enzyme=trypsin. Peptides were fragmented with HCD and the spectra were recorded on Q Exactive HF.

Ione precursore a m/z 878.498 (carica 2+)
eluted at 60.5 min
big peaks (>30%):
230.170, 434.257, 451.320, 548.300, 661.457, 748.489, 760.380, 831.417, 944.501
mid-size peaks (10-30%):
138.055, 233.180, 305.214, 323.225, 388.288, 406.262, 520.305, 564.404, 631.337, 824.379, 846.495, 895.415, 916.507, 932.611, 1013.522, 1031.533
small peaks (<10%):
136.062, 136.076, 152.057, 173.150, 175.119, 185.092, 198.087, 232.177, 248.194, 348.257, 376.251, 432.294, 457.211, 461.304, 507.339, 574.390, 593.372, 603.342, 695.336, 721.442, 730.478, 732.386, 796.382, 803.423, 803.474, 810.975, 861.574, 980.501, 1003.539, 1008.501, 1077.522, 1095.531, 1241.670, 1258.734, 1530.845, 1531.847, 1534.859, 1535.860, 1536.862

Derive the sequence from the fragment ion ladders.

Neutral precursor mass: 1754.981 Da, from m/z 878.498 at charge 2+.

y series read C-terminus first; origin at water plus a proton (19.018):
y1 451.320: +432.302 = K(+304.21)
y2 564.404: +113.084 = L/I
y3 661.457: +97.053 = P
y4 748.489: +87.032 = S
y5 861.574: +113.085 = L/I
y6 932.611: +71.037 = A
From the final y ion to the full peptide (MH+): 823.38 = a stretch of undetermined residues

Take a proton (1.007) as the start and read the b series from the N-terminus:
b1 434.257: +433.250 = E with the terminal +304.21
b2 548.300: +114.043 = N
b3 695.336: +147.036 = M(+15.99)
b4 824.379: +129.043 = E
b5 895.415: +71.036 = A
b6 1008.501: +113.086 = L/I
b7 1095.531: +87.030 = S
Spacing between the final b ion and MH+ minus water: 642.45 = a stretch of undetermined residues

The matched peptide is (+304.21)-ENM(+15.99)EAISPLK(+304.21), calculated mass 1754.973 Da. The masses do not tell L from I, so that choice is not read from the ladders.

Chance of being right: 99%
Peak identities: 661.46 is y3 | 451.32 is y1 | 748.49 is y4 | 831.42 is b5-CH4SO | 760.38 is b4-CH4SO | 434.26 is b1 | 944.50 is b6-CH4SO | 548.30 is b2 | 305.21 is whole tag | 520.31 is a2 | 1031.53 is b7-CH4SO | 895.42 is b5 | 631.34 is b3-CH4SO | 846.50 is precursor-CH4SO++ | 824.38 is b4 | 406.26 is a1 | 932.61 is y6 | 564.40 is y2 | 861.57 is y5 | 1008.50 is b6 | 1095.53 is b7 | 980.50 is a6 | 695.34 is b3 | 730.48 is y4-H2O | 1241.67 is b9-CH4SO | 185.09 is int(SP) | 796.38 is a4 | 1258.73 is y9-CH4SO | 1077.52 is b7-H2O